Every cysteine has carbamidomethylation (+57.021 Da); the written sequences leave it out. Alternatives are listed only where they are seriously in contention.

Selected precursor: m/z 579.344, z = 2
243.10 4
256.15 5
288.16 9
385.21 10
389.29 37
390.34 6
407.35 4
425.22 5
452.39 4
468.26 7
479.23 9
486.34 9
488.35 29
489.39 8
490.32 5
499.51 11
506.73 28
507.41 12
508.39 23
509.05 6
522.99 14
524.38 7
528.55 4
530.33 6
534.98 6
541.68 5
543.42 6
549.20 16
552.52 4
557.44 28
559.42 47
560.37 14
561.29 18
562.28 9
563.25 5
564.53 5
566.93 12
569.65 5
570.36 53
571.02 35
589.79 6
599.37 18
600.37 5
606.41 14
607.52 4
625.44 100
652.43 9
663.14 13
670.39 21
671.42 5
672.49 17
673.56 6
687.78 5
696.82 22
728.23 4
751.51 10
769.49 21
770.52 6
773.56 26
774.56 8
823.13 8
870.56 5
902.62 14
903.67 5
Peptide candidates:
#1 AALETLAVTLR, 0.99
Modified residues: none
Formula: C51H92N14O16
Intensity explained: 49%
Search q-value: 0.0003
Protein: Uncharacterized protein (CHLRE_14g610501v5, A0A2K3CX72)
Location: 276-286
Protein's organism: Chlamydomonas reinhardtii
Precursor neutral mass: 1156.673 Da
Fragment assignments:
256.15 b3+
288.16 y2+
385.21 b4+
389.29 y3+
390.34 y3+ iso1
468.26 b5-H2O+
486.34 b5+
488.35 y4+
489.39 y4+ iso1
508.39 y9++
559.42 y5+
560.37 y5+ iso1
570.36 parent-H2O++
599.37 b6+
600.37 b6+ iso1
652.43 b7-H2O+
670.39 b7+
671.42 b7+ iso1
672.49 y6+
673.56 y6+ iso1
751.51 b8-H2O+
769.49 b8+
770.52 b8+ iso1
773.56 y7+
774.56 y7+ iso1
870.56 b9+
902.62 y8+
903.67 y8+ iso1

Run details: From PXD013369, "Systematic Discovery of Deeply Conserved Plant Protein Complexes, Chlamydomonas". The sample under study is from Chlamydomonas reinhardtii. Digested with trypsin. Low-resolution MS/MS; allow 0.5 m/z on fragment masses.